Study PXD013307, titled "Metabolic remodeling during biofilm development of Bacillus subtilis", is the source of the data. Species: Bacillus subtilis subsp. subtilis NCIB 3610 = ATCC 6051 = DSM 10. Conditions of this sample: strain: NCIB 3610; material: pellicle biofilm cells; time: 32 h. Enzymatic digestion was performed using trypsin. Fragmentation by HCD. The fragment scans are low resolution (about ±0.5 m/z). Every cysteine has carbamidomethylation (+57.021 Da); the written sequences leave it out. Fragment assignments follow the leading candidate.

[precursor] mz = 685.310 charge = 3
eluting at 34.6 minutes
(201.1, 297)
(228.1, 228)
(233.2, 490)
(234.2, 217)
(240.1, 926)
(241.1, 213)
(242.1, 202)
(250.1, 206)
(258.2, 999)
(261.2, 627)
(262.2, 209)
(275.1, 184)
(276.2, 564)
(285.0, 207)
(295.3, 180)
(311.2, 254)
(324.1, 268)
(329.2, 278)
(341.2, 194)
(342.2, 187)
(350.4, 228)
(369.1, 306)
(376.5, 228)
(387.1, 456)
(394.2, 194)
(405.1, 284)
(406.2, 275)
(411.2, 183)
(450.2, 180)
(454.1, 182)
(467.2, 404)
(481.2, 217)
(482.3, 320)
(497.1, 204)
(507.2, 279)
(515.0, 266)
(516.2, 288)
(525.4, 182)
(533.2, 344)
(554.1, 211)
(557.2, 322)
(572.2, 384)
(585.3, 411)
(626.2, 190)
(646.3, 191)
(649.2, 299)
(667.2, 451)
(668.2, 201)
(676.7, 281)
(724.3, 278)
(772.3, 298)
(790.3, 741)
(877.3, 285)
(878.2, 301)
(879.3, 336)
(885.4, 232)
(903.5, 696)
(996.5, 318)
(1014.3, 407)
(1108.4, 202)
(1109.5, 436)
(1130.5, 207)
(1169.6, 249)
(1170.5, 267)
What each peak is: [(276.2, "y2"), (724.3, "y6"), (557.2, "y9++"), (324.1, "b2"), (411.2, "b3"), (626.2, "b5")]
Leading candidate: HWSSQGCVLM(ox)QAYDVEK (prob. 95%)
Modifications: oxidation on M10
Molecular formula: C88H132N24O29S2
Theoretical neutral mass: 2052.9033 Da
Intensity explained: 9%
Protein: Glycine--tRNA ligase alpha subunit (glyQ, P54380)
Location: 13-29
Species: Bacillus subtilis
Observed mass: 2052.908 Da
Order not shown by the fragments: H1-W2, S4-Q5, G6-V8, L9-Q11, A12-V15, E16-K17